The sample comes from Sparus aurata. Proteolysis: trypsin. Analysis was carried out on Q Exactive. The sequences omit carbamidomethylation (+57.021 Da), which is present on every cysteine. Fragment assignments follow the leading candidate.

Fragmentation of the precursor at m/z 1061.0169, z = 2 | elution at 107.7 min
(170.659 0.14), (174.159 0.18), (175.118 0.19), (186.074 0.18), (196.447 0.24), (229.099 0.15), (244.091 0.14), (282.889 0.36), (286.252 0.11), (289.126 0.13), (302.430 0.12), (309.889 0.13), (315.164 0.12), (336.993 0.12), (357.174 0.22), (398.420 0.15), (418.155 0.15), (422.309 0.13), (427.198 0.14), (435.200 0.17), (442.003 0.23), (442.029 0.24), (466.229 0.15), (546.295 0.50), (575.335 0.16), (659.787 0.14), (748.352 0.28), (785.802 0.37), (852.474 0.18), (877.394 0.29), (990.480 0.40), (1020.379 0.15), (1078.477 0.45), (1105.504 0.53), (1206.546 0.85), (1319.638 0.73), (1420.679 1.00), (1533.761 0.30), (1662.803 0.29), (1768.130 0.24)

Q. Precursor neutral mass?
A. Result 2120.019 Da; calc: (m/z − 1.00728) × 2.

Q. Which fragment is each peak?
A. 175.118 is y1, 546.295 is y5, 748.352 is y7, 877.394 is y8, 990.480 is y9, 1105.504 is y10, 1206.546 is y11, 1319.638 is y12, 1420.679 is y13, 1533.761 is y14, 1662.803 is y15, 244.091 is internal NE, 315.164 is internal LSN, 357.174 is internal NEL, 418.155 is internal SSNE

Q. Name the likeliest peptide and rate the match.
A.
#1 VASSNELTLTDIESDGLSNR, very strong, 99%

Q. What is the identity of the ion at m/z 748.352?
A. m/z 748.352 is y7: the last 7 residues (SDGLSNR), charge 1+.

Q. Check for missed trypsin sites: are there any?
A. Missed sites: 0.

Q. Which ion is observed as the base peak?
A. At m/z 1420.679: y13, corresponding to the last 13 residues (TLTDIESDGLSNR), charge 1+.

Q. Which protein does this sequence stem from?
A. Myosin XVIIIA (MYO18A, A0A671WV74), residues 67 to 86.